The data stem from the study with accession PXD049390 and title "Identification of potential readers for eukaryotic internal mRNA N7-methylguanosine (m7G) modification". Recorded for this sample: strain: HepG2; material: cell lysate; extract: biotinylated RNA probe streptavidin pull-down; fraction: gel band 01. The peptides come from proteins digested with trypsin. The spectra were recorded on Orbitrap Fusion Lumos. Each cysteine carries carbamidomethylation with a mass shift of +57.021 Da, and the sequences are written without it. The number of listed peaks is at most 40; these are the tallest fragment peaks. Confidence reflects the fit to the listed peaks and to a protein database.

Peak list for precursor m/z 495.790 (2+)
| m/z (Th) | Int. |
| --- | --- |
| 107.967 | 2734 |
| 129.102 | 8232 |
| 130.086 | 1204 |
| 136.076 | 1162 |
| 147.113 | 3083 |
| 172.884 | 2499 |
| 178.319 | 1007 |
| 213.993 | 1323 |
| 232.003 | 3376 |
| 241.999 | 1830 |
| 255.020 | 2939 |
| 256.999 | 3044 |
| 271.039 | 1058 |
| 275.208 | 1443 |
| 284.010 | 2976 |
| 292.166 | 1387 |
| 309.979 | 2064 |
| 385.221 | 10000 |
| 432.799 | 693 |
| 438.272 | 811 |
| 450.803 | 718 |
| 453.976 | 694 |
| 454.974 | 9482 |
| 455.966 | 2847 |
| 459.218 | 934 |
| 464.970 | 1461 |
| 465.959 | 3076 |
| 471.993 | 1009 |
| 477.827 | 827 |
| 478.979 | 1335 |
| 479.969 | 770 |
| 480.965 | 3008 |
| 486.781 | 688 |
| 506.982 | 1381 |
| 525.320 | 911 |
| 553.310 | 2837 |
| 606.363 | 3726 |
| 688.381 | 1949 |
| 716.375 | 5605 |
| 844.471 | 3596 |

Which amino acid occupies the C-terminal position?
Lysine, written K.

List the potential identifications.
RIDPAYKK (strong, 95%)

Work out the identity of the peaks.
385.221 is b3+; 129.102 is y1-H2O+; 716.375 is b6+; 606.363 is y5+; 844.471 is b7+; 147.113 is y1+; 553.310 is b5+; 688.381 is a6+; 275.208 is y2+; 130.086 is y1-NH3+; 136.076 is immonium Y; 438.272 is y3+; 486.781 is p-H2O++

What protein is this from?
Acetyl-CoA carboxylase 2 (ACACB, O00763), residues 2250 to 2257.